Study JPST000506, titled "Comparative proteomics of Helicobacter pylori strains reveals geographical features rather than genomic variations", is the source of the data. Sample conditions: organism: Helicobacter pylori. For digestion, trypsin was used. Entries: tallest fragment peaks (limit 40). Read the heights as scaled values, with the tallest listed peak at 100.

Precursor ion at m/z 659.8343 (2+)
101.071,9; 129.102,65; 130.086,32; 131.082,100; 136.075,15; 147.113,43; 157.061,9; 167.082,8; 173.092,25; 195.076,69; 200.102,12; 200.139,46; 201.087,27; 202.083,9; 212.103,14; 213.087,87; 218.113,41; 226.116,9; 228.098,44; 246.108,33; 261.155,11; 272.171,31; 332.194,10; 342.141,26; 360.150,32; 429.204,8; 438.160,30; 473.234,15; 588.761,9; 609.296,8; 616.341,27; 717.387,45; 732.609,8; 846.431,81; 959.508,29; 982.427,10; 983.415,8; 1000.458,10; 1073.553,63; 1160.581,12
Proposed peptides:
- (cam)-TSNIETNNQIK, 0.80
Peak assignments:
101.071,9 (imm Q); 129.102,65 (y1-H2O); 130.086,32 (y1-NH3); 131.082,100 (a1); 136.075,15 (none); 147.113,43 (y1); 157.061,9 (none); 167.082,8 (none); 173.092,25 (none); 195.076,69 (none); 200.102,12 (none); 200.139,46 (none); 201.087,27 (none); 202.083,9 (SN internal); 212.103,14 (none); 213.087,87 (none); 218.113,41 (a2); 226.116,9 (none); 228.098,44 (b2-H2O); 246.108,33 (b2); 261.155,11 (none); 272.171,31 (none); 332.194,10 (none); 342.141,26 (b3-H2O); 360.150,32 (b3); 429.204,8 (none); 438.160,30 (none); 473.234,15 (b4); 588.761,9 (none); 609.296,8 (none); 616.341,27 (y5); 717.387,45 (y6); 732.609,8 (none); 846.431,81 (y7); 959.508,29 (y8); 982.427,10 (none); 983.415,8 (none); 1000.458,10 (none); 1073.553,63 (y9); 1160.581,12 (y10)